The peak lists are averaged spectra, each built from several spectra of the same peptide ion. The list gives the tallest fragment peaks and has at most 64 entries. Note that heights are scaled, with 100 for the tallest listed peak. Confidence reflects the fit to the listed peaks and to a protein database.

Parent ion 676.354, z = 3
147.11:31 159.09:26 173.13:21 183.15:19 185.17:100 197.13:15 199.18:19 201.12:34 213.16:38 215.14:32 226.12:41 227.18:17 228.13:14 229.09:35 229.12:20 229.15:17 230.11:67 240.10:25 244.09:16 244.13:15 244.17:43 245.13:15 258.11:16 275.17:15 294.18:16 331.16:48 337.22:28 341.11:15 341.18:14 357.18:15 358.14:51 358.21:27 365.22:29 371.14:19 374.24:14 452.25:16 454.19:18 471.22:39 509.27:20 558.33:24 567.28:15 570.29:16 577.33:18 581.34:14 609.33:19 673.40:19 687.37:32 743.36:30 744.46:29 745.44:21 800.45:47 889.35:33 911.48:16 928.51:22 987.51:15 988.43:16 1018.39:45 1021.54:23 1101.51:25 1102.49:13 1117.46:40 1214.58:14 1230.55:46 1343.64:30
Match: EQMQPTLASLQLESLNPK - 90%
Elemental formula: C87H147N23O30S | Monoisotopic mass: 2026.0405 Da | Order not shown by the fragments: E1-Q2, M3-L10, S14-L15
Labelled peaks: 147.11 is y1, 244.17 is y2, 358.21 is y3, 558.33 is y5, 687.37 is y6, 800.45 is y7, 928.51 is y8, 258.11 is b2, 341.18 is y3-NH3, 911.48 is y8-NH3, 240.10 is b2-H2O, 371.14 is b3-H2O, 230.11 is a2

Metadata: The sample under study is from Escherichia coli. Frag. method: HCD.